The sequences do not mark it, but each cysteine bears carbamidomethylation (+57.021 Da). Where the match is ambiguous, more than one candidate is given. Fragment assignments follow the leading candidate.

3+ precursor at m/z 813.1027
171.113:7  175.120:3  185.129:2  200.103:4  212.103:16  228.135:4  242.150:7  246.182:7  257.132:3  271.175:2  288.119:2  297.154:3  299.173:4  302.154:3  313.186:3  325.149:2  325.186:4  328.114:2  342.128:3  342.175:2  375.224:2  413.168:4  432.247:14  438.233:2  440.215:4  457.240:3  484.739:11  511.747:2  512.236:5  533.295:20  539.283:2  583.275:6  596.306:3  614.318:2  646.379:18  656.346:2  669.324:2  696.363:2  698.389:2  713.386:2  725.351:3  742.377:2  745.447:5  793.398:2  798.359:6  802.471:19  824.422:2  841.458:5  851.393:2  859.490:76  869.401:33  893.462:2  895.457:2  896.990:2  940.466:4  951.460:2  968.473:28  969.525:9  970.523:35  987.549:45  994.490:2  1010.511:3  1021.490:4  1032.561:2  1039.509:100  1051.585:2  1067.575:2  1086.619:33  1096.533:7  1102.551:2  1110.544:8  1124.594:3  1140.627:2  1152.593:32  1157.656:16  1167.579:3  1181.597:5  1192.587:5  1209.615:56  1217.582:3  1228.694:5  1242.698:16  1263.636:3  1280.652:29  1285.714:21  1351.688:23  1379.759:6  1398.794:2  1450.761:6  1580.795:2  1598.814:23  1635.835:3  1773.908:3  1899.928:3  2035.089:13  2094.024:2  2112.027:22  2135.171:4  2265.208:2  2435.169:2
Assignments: [(171.113, "internal AV"), (185.129, "internal AI"), (200.103, "internal GAA"), (212.103, "internal NP"), (228.135, "internal VQ"), (242.150, "internal AVA"), (246.182, "y2"), (288.119, "internal TGE"), (299.173, "internal AVQ"), (313.186, "internal AIGA"), (325.186, "b3-H2O"), (342.128, "internal PDE"), (342.175, "internal VQGG"), (375.224, "y3"), (413.168, "internal PDEA"), (432.247, "y4"), (440.215, "b4-NH3"), (457.240, "b4"), (484.739, "b9²⁺"), (511.747, "b10-NH3²⁺"), (512.236, "internal PDEAV"), (533.295, "y5"), (583.275, "internal PDEAVA"), (596.306, "b12-H2O²⁺"), (646.379, "y6"), (669.324, "b6"), (745.447, "y7"), (798.359, "b7"), (802.471, "y8"), (851.393, "b8-H2O"), (859.490, "y9"), (869.401, "b8"), (968.473, "b9"), (970.523, "y10-NH3"), (987.549, "y10"), (1021.490, "b10-H2O"), (1039.509, "b10"), (1086.619, "y11"), (1124.594, "a11"), (1140.627, "y12-NH3"), (1152.593, "b11"), (1157.656, "y12"), (1192.587, "b12-NH3"), (1209.615, "b12"), (1228.694, "y13"), (1263.636, "b13-NH3"), (1280.652, "b13"), (1285.714, "y14"), (1351.688, "b14"), (1398.794, "y15"), (1450.761, "b15"), (1635.835, "b17"), (1773.908, "b19-H2O")]
Sequences that fit:
#1 KDVNPDEAVAIGAAVQGGVLTGEVK, probability 99%
PTMs: none; Monoisotopic mass: 2436.2860 Da; Intensity explained: 79%; Cleavages seen: 19 of 24; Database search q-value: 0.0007; From protein: Chaperone protein DnaK (dnaK, A0A156Q0I9); Taxon: Enterobacter cloacae; Residues whose order the peaks leave open: K1-N4, P5-D6, V24-K25

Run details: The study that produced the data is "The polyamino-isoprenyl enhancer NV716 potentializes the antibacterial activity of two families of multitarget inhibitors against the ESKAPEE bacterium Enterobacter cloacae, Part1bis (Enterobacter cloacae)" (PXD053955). The origin of the sample is Enterobacter cloacae. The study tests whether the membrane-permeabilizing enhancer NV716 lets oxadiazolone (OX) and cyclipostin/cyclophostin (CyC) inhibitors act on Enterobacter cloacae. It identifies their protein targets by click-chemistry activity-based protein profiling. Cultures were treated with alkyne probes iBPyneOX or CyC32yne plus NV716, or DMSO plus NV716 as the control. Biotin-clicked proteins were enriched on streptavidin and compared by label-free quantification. Sample conditions: strain: ATCC 23355; material: cell lysate; extract: streptavidin enrichment of click-labelled proteins. Protein cleavage by trypsin. Instrument for these spectra: Q Exactive Plus. Processing: isotope clusters collapsed and converted to charge 1; other peaks left as measured.